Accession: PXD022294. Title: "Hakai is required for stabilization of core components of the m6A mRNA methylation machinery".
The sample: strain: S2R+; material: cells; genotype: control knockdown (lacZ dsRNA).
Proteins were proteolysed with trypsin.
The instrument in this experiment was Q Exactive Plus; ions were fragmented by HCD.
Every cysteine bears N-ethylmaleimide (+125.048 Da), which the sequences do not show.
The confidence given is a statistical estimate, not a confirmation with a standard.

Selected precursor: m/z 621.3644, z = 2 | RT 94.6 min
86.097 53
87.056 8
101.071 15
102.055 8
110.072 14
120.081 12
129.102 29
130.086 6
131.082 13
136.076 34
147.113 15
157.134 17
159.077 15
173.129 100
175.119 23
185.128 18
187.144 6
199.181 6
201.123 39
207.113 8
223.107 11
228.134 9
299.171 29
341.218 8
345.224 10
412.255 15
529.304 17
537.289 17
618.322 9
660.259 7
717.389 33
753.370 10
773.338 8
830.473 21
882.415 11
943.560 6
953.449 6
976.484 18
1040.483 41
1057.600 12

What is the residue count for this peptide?
Length: 11 residues.

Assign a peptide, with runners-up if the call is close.
AINLIVEEGRK
How sure: firm

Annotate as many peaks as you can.
86.10 = Imm-L/I, 87.06 = Imm-N, 102.06 = Imm-E, 129.10 = y1-H2O, 130.09 = y1-NH3, 147.11 = y1, 157.13 = a2, 185.13 = b2, 299.17 = b3, 341.22 = internal INL, 412.26 = b4, 529.30 = y9 2+, 618.32 = y5, 717.39 = y6, 830.47 = y7, 943.56 = y8, 1057.60 = y9
Further peaks fit a co-eluting peptide: TVSAEM[+15.9949]NFGIR [z=2] - 175.12 = y1, 201.12 = b2, 345.22 = y3, 753.37 = y6, 882.42 = y7, 953.45 = y8, 1040.48 = y9